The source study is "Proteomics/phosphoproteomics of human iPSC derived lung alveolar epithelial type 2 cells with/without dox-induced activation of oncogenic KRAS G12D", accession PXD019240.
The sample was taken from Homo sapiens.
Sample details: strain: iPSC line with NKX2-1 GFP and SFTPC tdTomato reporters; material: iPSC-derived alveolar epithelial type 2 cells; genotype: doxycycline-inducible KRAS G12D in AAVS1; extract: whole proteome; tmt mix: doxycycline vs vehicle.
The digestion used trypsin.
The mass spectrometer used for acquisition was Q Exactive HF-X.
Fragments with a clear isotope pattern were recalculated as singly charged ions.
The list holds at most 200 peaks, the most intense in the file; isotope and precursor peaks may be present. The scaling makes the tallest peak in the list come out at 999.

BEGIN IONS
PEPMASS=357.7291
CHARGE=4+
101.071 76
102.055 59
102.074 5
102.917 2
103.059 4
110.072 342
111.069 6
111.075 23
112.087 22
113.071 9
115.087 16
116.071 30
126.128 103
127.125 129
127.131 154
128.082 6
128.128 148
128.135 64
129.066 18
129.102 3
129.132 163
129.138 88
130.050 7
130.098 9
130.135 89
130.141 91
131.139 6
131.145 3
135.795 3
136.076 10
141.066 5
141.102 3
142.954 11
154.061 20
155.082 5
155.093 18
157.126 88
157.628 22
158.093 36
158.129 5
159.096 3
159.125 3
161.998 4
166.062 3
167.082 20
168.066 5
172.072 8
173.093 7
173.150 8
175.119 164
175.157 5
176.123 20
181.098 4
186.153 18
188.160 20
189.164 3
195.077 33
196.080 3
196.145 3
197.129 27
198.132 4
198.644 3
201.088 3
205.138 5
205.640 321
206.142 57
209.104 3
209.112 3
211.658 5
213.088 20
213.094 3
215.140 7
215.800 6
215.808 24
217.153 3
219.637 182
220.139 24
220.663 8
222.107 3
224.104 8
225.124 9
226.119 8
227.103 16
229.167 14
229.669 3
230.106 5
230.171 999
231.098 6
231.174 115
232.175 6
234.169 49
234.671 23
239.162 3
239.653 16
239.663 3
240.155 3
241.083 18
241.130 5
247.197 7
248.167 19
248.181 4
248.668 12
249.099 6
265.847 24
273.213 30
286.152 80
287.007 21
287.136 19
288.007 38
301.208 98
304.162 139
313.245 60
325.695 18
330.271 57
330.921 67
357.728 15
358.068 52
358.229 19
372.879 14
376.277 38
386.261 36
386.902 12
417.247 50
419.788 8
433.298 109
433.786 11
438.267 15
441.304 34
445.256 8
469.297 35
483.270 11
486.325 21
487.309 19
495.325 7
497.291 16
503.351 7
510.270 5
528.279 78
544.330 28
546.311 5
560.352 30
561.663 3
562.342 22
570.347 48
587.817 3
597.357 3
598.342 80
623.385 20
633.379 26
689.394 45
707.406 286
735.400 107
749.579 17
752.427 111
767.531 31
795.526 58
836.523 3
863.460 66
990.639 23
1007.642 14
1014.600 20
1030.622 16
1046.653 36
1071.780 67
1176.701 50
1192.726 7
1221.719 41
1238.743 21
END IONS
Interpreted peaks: 376.277 -> y1 | 433.298 -> y2 | 217.153 -> y2^2 | 562.342 -> y3 | 633.379 -> y4 | 990.639 -> y5 | 301.208 -> b1 | 438.267 -> b2 | 219.637 -> b2^2 | 795.526 -> b3 | 265.847 -> b3^3 | 433.786 -> b4^2 | 544.330 -> y3-H2O | 487.309 -> y5-NH3^2 | 273.213 -> a1 | 767.531 -> a3 | 357.728 -> precursor^4 | 102.055 -> imm. E | 110.072 -> imm. H | 230.171 -> tag ion | 126.128 -> reporter | 127.125 -> reporter | 127.131 -> reporter | 128.128 -> reporter | 128.135 -> reporter | 129.132 -> reporter | 129.138 -> reporter | 130.135 -> reporter | 130.141 -> reporter | 131.139 -> reporter | 131.145 -> reporter | 103.059 -> imm. E 13C | 111.075 -> imm. H 13C | 220.139 -> b2^2 13C | 231.174 -> tag ion 13C | 232.175 -> tag ion 13C2
Interpretation: [+229.1629]-AHK[+229.1629]AEGK[+229.1629]
Certainty: 0.99
PTMs: a TMT 6/10/11-plex tag on the N-terminus, a TMT 6/10/11-plex tag on K3 and a TMT 6/10/11-plex tag on K7 | Elemental formula: C55[13C]12H113N14[15N]3O16 | Matched intensity: 49% | Backbone bonds with an ion: 6 of 6 | Neutral mass: 1426.887 Da